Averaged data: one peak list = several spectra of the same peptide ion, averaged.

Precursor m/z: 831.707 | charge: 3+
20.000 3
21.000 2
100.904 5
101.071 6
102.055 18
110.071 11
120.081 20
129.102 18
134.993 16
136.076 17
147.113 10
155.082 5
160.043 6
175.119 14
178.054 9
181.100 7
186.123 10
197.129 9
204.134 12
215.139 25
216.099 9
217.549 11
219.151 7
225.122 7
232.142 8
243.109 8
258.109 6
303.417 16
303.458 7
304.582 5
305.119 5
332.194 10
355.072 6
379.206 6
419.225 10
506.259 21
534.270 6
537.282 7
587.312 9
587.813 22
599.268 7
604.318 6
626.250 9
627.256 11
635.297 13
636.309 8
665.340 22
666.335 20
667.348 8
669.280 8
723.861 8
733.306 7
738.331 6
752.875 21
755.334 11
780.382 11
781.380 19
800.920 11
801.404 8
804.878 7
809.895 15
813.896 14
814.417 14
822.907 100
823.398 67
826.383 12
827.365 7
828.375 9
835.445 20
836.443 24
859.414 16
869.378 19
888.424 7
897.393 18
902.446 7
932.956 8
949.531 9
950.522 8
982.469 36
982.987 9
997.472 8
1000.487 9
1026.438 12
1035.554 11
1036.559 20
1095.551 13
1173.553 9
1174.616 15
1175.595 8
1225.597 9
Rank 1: E(-18.01)IETYHNLLEGGQ(+0.98)EDFESSGAGK - strong; or E(-18.01)IETYHN(+0.98)LLEGGQEDFESSGAGK - very weak
PTMs: cyclisation to pyroglutamate on E1 and deamidation on Q13 | Monoisotopic mass: 2492.0979 Da | Share of listed intensity explained: 27% | Bonds covered: 13 of 22 | Order taken from the database: E1-I2, E3-H6, E10-Q13, D15-F16, G20-A21
Annotation for the first candidate: imm. E 102.055, imm. H 110.071, imm. F 120.081, y1-H2O 129.102, imm. Y 136.076, y1 147.113, y2-H2O 186.123, a2 197.129, y2 204.134, internal SGA 216.099, b2 225.122, y4 332.194, y5 419.225, y6 506.259, y7 635.297, y7 isotope 636.309, b6 755.334, b7 869.378, y9 897.393, b8 982.469, y10 1026.438, b9 1095.551

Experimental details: The biological material was derived from Escherichia coli. Peptides were fragmented with HCD.